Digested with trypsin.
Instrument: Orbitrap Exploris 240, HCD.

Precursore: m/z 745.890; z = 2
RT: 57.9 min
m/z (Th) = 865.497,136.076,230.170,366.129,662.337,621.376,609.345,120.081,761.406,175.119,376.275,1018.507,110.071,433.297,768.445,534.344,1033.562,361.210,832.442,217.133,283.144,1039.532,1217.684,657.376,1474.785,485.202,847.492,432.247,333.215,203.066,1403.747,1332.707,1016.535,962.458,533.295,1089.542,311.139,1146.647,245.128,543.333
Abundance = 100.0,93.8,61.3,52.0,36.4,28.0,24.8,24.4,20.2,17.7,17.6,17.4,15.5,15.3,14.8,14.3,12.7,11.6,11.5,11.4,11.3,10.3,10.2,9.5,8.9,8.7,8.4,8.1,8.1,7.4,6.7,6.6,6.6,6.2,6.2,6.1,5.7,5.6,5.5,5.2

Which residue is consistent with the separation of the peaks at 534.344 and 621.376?
The residue mass of serine (S) is 87.032, which matches the gap of 87.032.

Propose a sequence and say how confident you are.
{"SDYFIPFSTGK[TMT6plex]": "99%"}

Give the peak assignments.
ion	m/z
y1 +K[TMT6plex]	376.28
y2 +G	433.30
y3 +T	534.34
y4 +S	621.38
y5 +F	768.45
y6 +P	865.50
y10	1403.75
b2 +SD	203.07
b3 +Y	366.13
y6-H2O	847.49
internal-PF-CO	217.13
internal-PF	245.13
internal-YF-CO	283.14
internal-YF	311.14
imm. F	120.08
imm. Y	136.08
cleaved tag	230.17

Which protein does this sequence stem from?
Cytochrome P450 2C37 (Cyp2c37, P56654), residues 422 to 432.

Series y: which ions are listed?
y1, y2, y3, y4, y5, y6 and y10.

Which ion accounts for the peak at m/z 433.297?
m/z 433.297 is y2: the last 2 residues (GK), charge 1+.